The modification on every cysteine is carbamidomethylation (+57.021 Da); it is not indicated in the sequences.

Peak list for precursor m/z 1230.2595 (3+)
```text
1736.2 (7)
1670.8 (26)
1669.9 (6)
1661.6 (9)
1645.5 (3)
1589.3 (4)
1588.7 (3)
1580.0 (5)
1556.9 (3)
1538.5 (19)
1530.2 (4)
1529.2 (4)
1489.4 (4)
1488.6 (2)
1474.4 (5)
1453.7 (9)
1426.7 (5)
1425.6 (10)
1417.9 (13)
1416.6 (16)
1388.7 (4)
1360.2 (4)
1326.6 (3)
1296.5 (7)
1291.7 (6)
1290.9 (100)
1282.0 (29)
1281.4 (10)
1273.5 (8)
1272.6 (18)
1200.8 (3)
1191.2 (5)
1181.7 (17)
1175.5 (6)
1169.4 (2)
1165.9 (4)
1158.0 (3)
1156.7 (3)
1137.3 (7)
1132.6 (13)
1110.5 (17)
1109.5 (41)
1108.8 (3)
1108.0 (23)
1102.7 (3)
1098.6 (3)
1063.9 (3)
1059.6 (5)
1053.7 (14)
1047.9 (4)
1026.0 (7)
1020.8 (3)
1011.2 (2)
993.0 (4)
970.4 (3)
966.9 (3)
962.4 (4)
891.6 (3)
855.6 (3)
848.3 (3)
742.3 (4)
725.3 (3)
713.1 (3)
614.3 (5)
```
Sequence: VSDVGNAVLDGADLVMLSGETTKGSYPVEAVTYMAE [0.99]
Mods: none | Share of listed intensity explained: 61% | Bonds covered: 13 of 35 | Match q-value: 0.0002 | Protein match: Pyruvate kinase (pyk1, Q10208) | Position in protein: 322-357 | Precursor neutral mass: 3687.757 Da
Peak assignments:
- 614.3: y5
- 725.3: b8-NH3
- 742.3: b8
- 966.9: y18++
- 970.4: b10
- 1098.6: b12
- 1109.5: y10
- 1110.5: y10 isotope
- 1132.6: y21++
- 1137.3: b23++
- 1272.6: y11
- 1273.5: y11 isotope
- 1282.0: b26-H2O++ or b26-NH3++
- 1290.9: b26++
- 1326.6: b14
- 1360.2: y26++
- 1388.7: b28++
- 1416.6: y13
- 1417.9: y27++
- 1425.6: b15
- 1426.7: b15 isotope
- 1474.4: y28++
- 1538.5: b31++
- 1661.6: b33-H2O++
- 1669.9: b17

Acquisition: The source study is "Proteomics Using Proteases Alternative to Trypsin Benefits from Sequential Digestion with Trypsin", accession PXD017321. Source organism: Schizosaccharomyces pombe OY26. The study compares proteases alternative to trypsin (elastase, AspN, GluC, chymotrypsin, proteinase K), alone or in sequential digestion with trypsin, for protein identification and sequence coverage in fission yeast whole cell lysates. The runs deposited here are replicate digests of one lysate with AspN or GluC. The sample: strain: oy26; material: whole cell lysate; extract: in-gel digest with GluC. The peptides result from digestion with Glu-C. The spectra come from LTQ Orbitrap Elite, and fragmentation was by CID. Expect fragment mass errors of up to 0.5 m/z.